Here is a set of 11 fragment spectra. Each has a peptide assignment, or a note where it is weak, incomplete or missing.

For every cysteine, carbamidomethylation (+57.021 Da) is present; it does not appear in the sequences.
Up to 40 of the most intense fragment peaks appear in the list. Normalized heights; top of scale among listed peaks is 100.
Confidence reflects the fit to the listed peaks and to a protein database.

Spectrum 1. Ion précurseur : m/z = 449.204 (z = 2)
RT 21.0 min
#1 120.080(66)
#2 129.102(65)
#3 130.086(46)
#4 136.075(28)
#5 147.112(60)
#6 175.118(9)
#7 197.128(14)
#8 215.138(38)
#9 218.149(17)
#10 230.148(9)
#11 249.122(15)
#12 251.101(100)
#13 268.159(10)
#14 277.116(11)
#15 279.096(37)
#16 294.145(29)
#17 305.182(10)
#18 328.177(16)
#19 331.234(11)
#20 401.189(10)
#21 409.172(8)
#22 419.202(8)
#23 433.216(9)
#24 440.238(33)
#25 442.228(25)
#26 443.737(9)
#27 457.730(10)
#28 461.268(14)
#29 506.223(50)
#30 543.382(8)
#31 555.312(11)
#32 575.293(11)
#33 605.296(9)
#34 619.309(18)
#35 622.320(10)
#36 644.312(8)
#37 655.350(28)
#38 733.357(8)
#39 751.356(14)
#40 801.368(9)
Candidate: DYLPDM[Oxidation]K - 0.95
PTMs: oxidation on M6 | Theoretical neutral mass: 896.3950 Da | Cleavages seen: 5 of 6
Ions assigned: 251.101 is a2, 129.102 is y1-H2O, 147.112 is y1, 506.223 is y4, 130.086 is y1-NH3, 279.096 is b2, 294.145 is y2, 136.075 is Imm-Y, 442.228 is y4-CH4SO, 619.309 is y5, 277.116 is y2-NH3, 555.312 is y5-CH4SO, 230.148 is y2-CH4SO, 409.172 is y3

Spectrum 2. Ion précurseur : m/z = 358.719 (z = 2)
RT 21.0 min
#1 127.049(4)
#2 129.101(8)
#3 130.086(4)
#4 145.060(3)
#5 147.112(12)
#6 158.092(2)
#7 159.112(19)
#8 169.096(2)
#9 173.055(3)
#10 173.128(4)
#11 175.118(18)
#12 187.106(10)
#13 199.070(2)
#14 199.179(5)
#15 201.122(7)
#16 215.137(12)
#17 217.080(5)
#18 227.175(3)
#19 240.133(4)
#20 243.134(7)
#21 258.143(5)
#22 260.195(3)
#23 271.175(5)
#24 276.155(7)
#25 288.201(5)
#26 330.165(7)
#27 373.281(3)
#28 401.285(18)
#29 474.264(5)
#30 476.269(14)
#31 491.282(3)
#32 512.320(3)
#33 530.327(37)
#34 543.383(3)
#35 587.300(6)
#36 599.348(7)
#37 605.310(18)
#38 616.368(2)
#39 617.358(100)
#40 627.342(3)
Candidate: VSAAQIK - 0.75
Ions assigned: 617.358 is y6, 530.327 is y5, 159.112 is a2, 147.112 is y1, 187.106 is b2, 129.101 is y1-H2O, 599.348 is y6-H2O, 258.143 is b3, 130.086 is y1-NH3, 240.133 is b3-H2O, 260.195 is y2, 169.096 is b2-H2O

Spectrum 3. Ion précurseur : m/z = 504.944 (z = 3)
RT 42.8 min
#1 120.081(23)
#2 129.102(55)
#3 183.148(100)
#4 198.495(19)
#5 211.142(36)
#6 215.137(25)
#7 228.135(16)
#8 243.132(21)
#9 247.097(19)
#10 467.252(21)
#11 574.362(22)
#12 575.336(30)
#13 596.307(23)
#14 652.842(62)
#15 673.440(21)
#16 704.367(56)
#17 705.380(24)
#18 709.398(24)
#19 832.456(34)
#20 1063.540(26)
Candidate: unknown

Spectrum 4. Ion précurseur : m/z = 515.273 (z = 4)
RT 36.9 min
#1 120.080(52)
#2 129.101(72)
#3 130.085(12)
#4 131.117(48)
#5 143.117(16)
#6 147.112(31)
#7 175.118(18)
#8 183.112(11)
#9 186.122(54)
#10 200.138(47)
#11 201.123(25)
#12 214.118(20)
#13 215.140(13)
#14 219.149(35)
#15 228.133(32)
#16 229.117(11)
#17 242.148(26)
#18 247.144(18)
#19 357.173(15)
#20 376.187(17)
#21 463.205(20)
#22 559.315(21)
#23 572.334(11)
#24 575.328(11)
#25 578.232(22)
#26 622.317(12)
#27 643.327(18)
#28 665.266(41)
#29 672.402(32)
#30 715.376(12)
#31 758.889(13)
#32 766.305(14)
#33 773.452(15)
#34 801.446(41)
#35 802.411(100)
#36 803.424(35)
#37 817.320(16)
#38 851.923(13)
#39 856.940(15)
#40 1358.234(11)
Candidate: LQNVSDEEKELEQQLKK - 0.90
PTMs: none | Theoretical neutral mass: 2057.0641 Da | Cleavages seen: 6 of 16
Ions assigned: 802.411 is y13++, 129.101 is y1-H2O, 147.112 is y1, 242.148 is b2, 643.327 is b11++, 773.452 is y6, 758.889 is y12++, 130.085 is y1-NH3, 572.334 is y9++

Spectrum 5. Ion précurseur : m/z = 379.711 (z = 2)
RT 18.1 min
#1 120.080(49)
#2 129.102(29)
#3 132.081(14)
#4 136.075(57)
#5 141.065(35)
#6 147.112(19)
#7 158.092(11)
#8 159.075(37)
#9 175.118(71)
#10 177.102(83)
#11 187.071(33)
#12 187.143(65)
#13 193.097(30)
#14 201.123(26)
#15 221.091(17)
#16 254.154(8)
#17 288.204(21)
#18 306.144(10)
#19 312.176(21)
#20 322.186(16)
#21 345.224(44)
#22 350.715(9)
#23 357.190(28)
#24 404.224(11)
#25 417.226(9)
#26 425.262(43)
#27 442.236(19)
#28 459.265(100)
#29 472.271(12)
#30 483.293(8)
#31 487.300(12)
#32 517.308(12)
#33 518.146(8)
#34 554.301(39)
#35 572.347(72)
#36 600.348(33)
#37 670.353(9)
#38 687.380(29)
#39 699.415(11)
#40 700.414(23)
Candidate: not identified

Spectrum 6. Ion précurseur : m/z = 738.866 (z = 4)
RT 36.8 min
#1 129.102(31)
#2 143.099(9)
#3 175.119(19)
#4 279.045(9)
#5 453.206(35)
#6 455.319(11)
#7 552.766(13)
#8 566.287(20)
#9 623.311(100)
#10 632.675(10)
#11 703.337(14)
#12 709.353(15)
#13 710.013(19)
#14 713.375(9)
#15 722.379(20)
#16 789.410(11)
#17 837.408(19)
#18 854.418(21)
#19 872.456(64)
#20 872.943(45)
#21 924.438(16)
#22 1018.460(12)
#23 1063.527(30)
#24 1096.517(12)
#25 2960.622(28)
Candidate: unidentified

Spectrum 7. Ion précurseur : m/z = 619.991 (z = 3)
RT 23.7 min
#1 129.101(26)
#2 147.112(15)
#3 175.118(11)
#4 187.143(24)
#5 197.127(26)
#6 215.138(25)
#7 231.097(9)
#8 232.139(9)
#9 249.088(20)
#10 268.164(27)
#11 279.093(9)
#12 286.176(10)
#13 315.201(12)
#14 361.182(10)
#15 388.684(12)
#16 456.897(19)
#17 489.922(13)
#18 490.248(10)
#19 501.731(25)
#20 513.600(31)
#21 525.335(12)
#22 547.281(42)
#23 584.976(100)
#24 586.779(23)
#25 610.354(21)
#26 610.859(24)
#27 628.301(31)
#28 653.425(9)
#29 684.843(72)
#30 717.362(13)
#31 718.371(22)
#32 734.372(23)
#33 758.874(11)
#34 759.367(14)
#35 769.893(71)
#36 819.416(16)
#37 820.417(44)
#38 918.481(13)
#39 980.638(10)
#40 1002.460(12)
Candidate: none found

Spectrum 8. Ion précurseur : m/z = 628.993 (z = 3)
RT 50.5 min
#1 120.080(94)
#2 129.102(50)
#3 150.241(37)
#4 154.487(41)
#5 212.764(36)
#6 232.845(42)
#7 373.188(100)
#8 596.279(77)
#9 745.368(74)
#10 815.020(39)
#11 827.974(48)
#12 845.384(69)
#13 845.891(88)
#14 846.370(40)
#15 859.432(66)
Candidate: KVSYSFFPLAPGVDETK - 0.60
Ions assigned: 373.188 is y7++, 120.080 is Imm-F, 745.368 is y7, 859.432 is b7, 129.102 is y1-H2O

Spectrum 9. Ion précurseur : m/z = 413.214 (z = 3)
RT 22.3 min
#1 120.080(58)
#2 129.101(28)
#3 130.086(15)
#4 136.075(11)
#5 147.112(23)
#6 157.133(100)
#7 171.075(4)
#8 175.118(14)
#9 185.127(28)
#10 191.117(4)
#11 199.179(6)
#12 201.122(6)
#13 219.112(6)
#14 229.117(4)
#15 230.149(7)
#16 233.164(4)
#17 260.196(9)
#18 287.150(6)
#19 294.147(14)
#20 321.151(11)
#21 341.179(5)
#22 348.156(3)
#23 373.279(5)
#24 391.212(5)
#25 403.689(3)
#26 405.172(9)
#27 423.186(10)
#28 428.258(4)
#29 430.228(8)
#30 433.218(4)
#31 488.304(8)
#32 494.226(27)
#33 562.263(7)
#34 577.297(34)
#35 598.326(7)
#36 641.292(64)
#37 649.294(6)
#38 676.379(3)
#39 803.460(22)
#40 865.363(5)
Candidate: none found

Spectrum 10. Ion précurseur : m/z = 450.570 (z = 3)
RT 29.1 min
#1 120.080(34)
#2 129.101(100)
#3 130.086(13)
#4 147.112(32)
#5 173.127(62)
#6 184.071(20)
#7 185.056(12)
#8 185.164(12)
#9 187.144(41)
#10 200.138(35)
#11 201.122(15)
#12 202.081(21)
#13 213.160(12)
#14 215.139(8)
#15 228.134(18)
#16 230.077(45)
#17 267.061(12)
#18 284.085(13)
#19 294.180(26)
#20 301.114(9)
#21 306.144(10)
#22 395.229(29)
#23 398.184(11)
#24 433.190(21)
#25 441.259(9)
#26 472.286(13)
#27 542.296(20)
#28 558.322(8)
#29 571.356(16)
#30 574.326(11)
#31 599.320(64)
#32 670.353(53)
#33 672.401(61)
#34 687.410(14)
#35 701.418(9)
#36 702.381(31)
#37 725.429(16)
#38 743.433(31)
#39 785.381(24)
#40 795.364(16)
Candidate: no confident match

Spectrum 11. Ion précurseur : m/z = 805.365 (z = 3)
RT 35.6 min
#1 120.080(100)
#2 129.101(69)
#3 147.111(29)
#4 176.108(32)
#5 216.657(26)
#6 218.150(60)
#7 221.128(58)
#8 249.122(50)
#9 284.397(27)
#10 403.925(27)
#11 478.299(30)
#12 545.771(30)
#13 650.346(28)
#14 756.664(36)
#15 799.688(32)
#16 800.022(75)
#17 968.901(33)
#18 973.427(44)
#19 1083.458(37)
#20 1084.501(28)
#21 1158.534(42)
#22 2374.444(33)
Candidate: FTSKDEKPYCANCYGDLFAK - 0.90
PTMs: only the fixed ones | Theoretical neutral mass: 2413.0719 Da | Cleavages seen: 7 of 19
Ions assigned: 120.080 is Imm-F, 800.022 is precursor-NH3+++ iso1, 129.101 is y1-H2O, 218.150 is y2, 221.128 is a2, 249.122 is b2, 973.427 is y8, 1158.534 is y10, 1083.458 is y18++, 968.901 is b16++, 799.688 is precursor-NH3+++, 478.299 is y4, 147.111 is y1, 650.346 is y6

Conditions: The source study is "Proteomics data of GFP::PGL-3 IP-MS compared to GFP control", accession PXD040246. The sample was prepared from Caenorhabditis elegans. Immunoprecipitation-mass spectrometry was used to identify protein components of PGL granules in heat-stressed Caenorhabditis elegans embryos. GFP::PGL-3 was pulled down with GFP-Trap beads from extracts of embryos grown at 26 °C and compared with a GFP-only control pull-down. Recorded for this sample: material: embryos; treatment: heat stress (26 °C); extract: GFP-Trap immunoprecipitation. Digestion enzyme: trypsin. Note that the data were acquired on Orbitrap Exploris 480 with HCD fragmentation.